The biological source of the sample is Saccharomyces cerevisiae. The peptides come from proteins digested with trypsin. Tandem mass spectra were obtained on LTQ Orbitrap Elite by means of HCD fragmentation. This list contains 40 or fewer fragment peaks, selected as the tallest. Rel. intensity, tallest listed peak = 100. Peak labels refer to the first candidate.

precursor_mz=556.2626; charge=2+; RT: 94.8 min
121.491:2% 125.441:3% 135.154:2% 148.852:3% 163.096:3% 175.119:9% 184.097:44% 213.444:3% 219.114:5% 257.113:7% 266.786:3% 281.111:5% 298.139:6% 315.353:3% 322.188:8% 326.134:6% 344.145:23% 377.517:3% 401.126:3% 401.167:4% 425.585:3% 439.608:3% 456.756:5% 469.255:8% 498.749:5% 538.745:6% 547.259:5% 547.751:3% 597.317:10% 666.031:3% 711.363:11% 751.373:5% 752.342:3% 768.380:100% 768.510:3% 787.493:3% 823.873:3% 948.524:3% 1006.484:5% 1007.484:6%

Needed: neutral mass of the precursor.
Taking the proton mass 1.00728 off the m/z and then multiplying by 2 gives 1110.511 Da.

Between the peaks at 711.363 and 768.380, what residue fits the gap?
Subtraction gives 57.017, which matches the residue mass of glycine (G) (57.021).

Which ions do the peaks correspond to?
175.119 y1 +R, 322.188 y2 +F, 469.255 y3 +F, 597.317 y4 +Q, 711.363 y5 +N, 768.380 y6 +G, 498.749 y7++ +K(succ), 344.145 b2 +DK(succ), 401.167 b3 +G, 326.134 b2-H2O, 547.259 parent-H2O++, 547.751 parent-NH3++

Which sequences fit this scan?
DK(succ)GNQFFR
Reliability: high, 99%
Also possible: none found

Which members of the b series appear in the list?
b2 and b3.

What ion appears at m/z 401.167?
Ion: b3. m/z: 401.167. Corresponds to the first 3 residues (DKG), charge 1+.